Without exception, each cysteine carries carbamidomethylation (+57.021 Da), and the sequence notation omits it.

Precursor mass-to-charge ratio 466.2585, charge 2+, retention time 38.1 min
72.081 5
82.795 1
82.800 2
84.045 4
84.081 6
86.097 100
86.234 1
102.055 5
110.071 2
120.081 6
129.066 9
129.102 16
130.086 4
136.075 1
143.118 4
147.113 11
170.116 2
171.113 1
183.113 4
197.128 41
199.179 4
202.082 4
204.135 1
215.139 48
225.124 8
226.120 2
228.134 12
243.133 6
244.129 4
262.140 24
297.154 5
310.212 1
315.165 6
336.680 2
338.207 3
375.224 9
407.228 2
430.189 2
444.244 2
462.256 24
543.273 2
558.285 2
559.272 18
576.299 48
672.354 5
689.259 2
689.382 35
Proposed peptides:
  EILNSLDK (near certain)
PTMs: none
Explained intensity: 81%
Precursor neutral mass: 930.502 Da
Ion assignments:
m/z 84.045: imm(E-H2O)
m/z 84.081: imm(K-NH3)
m/z 86.097: imm(L/I)
m/z 102.055: a(1)
m/z 129.102: y(1)-H2O
m/z 130.086: y(1)-NH3
m/z 147.113: y(1)
m/z 202.082: internal NS
m/z 215.139: a(2)
m/z 225.124: b(2)-H2O
m/z 228.134: internal LN
m/z 243.133: b(2)
m/z 244.129: y(2)-H2O
m/z 262.140: y(2)
m/z 297.154: internal LNS-H2O
m/z 315.165: internal LNS
m/z 336.680: y(6)-NH3^2
m/z 338.207: b(3)-H2O
m/z 375.224: y(3)
m/z 444.244: y(4)-H2O
m/z 462.256: y(4)
m/z 558.285: y(5)-H2O
m/z 559.272: y(5)-NH3
m/z 576.299: y(5)
m/z 672.354: y(6)-NH3
m/z 689.382: y(6)

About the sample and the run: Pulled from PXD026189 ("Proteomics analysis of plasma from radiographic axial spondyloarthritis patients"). The biological material was derived from Homo sapiens. Conditions of this sample: material: depleted plasma; time: baseline; treatment: none (pre-treatment); clinical group: axial spondyloarthritis, responder. The proteins had been digested by trypsin. Spectrometer: Q Exactive HF.